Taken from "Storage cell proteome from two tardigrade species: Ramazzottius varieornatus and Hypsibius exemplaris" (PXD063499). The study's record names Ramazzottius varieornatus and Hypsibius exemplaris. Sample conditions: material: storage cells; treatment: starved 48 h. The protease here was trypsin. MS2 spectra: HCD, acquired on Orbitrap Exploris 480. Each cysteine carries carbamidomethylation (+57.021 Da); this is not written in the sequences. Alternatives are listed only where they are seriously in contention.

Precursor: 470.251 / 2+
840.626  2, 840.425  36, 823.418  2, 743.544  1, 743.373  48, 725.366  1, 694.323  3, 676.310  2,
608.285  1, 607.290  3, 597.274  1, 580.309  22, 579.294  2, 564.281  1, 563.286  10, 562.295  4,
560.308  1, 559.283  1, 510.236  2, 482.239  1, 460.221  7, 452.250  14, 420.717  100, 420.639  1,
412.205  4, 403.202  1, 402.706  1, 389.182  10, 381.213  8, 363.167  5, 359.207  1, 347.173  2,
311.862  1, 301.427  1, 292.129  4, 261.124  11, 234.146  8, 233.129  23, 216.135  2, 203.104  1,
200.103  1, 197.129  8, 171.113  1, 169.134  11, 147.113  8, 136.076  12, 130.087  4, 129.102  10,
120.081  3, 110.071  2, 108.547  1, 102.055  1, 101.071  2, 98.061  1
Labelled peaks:
147.113  y1 +K
234.146  y2 +S
381.213  y3 +F
452.250  y4 +A
580.309  y5 +Q
743.373  y6 +Y
840.425  y7 +P
420.717  y7++
197.129  b2 +VP
559.283  b5 +YQA
129.102  y1-H2O
130.087  y1-NH3
216.135  y2-H2O
562.295  y5-H2O
563.286  y5-NH3
725.366  y6-H2O
412.205  y7-NH3++
169.134  a2
200.103  int. QA
233.129  int. PY-CO
261.124  int. PY
292.129  int. YQ
347.173  int. QAF
363.167  int. YQA
389.182  int. PYQ
460.221  int. PYQA
510.236  int. YQAF
607.290  int. PYQAF
694.323  int. PYQAFS
101.071  immonium Q
120.081  immonium F
136.076  immonium Y
Proposed peptide: VPYQAFSK
Confidence: 0.99
Mods: none
Formula: C45H66N10O12
Backbone bonds with an ion: 7 of 7
From protein: Eukaryotic translation initiation factor 3 subunit D (RvY_03176-1, A0A1D1UN05)
Taxon: Ramazzottius varieornatus
Measured neutral mass: 938.487 Da
Order not fixed by the main ion series: none